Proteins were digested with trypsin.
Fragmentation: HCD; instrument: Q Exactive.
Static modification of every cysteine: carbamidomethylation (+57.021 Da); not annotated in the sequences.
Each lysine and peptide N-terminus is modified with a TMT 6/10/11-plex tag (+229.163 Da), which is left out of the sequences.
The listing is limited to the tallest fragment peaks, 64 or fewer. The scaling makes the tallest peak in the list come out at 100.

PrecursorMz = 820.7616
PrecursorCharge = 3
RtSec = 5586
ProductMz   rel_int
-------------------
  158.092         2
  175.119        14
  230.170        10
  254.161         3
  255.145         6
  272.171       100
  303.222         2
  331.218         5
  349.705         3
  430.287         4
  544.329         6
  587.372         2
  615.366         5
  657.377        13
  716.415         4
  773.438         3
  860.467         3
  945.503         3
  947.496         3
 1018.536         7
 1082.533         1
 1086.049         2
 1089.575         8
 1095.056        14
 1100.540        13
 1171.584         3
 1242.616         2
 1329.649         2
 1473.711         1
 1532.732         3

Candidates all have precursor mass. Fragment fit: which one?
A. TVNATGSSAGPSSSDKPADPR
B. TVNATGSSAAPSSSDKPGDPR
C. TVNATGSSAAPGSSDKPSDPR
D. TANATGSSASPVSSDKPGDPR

Option C.

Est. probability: 0.99
Annotated peaks: y1-NH3 158.092, y1 175.119, whole tag 230.170, y2-H2O 254.161, y2-NH3 255.145, y2 272.171, a1 303.222, b1 331.218, b2 430.287, b3 544.329, a4 587.372, b4 615.366, internal SDKP 657.377, b5 716.415, b6 773.438, b7 860.467, b16++ 945.503, b8 947.496, b9 1018.536, b19-H2O++ 1086.049, b10 1089.575, b19++ 1095.056, b15 1532.732